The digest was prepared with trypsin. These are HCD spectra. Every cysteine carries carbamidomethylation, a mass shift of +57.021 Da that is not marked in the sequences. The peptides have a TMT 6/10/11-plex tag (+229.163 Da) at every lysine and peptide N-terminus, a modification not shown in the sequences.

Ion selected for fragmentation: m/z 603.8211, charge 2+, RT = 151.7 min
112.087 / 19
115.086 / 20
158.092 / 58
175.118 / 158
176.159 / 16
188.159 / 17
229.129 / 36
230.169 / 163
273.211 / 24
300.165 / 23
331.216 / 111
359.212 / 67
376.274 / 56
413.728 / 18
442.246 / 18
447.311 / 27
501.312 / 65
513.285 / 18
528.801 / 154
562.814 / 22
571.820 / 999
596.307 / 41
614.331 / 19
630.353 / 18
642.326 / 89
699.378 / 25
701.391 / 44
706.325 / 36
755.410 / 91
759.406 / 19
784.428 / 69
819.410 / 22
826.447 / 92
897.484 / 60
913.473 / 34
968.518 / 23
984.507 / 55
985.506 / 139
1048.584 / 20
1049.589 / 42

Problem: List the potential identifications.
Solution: EM[Oxidation]AELAAAR
Confidence: firm

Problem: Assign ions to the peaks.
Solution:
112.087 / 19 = imm(R-17)
115.086 / 20 = n/a
158.092 / 58 = y1-17
175.118 / 158 = y1
176.159 / 16 = n/a
188.159 / 17 = n/a
229.129 / 36 = y2-17
230.169 / 163 = cleaved tag
273.211 / 24 = n/a
300.165 / 23 = y3-17
331.216 / 111 = a1
359.212 / 67 = b1
376.274 / 56 = n/a
413.728 / 18 = n/a
442.246 / 18 = b2-64
447.311 / 27 = n/a
501.312 / 65 = y5
513.285 / 18 = b3-64
528.801 / 154 = n/a
562.814 / 22 = n/a
571.820 / 999 = parent-64^2+
596.307 / 41 = n/a
614.331 / 19 = n/a
630.353 / 18 = y6
642.326 / 89 = b4-64
699.378 / 25 = n/a
701.391 / 44 = y7
706.325 / 36 = b4
755.410 / 91 = b5-64
759.406 / 19 = n/a
784.428 / 69 = y8-64
819.410 / 22 = b5
826.447 / 92 = b6-64
897.484 / 60 = b7-64
913.473 / 34 = n/a
968.518 / 23 = b8-64
984.507 / 55 = n/a
985.506 / 139 = n/a
1048.584 / 20 = n/a
1049.589 / 42 = n/a